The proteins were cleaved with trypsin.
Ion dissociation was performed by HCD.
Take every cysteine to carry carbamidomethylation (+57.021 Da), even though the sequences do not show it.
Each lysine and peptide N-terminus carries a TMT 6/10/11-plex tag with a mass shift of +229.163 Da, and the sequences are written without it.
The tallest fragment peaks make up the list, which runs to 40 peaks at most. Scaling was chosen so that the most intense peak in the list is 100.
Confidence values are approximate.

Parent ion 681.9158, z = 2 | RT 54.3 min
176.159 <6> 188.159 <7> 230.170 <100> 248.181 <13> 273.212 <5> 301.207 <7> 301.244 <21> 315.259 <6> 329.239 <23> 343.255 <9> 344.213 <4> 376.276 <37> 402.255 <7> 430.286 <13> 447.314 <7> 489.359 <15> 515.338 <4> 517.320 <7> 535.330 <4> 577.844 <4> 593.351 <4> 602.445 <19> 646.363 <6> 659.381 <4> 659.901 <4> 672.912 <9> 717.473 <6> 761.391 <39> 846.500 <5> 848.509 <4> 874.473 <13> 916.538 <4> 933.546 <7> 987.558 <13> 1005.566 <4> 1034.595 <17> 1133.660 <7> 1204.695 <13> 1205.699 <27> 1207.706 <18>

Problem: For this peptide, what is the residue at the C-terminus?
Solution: K = lysine.

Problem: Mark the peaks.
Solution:
mz,ion
230.170,whole tag
301.244,a1
329.239,b1
376.276,y1
430.286,b2
489.359,y2
517.320,b3
602.445,y3
646.363,b4
672.912,prec-H2O++
717.473,y4
761.391,b5
874.473,b6
933.546,y6
987.558,b7
1034.595,y7

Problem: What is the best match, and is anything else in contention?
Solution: VTSEDILK 0.98

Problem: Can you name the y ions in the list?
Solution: y1, y2, y3, y4, y6 and y7.

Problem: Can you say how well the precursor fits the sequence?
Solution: Calculation gives m/z 681.9159, hence an error of -0.1 ppm.

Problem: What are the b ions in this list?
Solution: b1, b2, b3, b4, b5, b6 and b7.